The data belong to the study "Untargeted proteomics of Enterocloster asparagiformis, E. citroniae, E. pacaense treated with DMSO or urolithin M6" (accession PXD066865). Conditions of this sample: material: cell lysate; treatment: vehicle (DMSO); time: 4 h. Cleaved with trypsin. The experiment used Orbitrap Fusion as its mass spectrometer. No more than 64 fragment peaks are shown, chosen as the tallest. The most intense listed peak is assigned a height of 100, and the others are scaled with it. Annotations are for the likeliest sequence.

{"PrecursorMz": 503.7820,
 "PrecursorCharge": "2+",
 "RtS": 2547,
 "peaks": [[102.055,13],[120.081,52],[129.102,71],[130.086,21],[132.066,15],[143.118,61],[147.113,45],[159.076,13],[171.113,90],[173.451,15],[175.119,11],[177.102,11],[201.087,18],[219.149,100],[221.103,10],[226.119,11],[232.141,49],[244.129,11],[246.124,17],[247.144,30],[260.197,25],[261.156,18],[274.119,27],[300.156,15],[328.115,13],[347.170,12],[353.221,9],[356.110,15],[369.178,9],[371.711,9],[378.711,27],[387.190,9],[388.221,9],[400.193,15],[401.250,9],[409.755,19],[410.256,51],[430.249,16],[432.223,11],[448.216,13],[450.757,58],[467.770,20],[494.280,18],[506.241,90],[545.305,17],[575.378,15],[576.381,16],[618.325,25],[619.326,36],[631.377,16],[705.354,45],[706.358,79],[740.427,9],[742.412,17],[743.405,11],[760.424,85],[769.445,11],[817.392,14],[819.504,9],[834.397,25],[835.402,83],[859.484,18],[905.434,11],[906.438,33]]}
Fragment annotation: y(1) = 147.113, y(2) = 261.156, y(5) = 631.377, y(6) = 760.424, y(7) = 859.484, y(7)++ = 430.249, b(2) = 247.144, b(5) = 618.325, y(1)-H2O = 129.102, y(1)-NH3 = 130.086, y(2)-NH3 = 244.129, y(6)-H2O = 742.412, y(6)-NH3 = 743.405, y(6)-H2O++ = 371.711, a(2) = 219.149, imm E = 102.055, imm F = 120.081
Leading candidate: FVEELKNK (firm)
PTMs: none; Molecular formula: C46H75N11O14; Monoisotopic mass: 1005.5495 Da; Bonds covered: 6 of 7; From protein: Large ribosomal subunit protein uL29 (rpmC, A0ABV1D8S6); Residues: 6-13; Organism: Enterocloster hominis
Apparently also in the isolation window: VAESLGTDGR (2+, m/z 502.75): b(2) = 171.113, y(1) = 175.119, y(2) = 232.141, b(3) = 300.156, y(3) = 347.170, b(4) = 387.190, y(4) = 448.216, y(7) = 705.354, y(8) = 834.397, y(9) = 905.434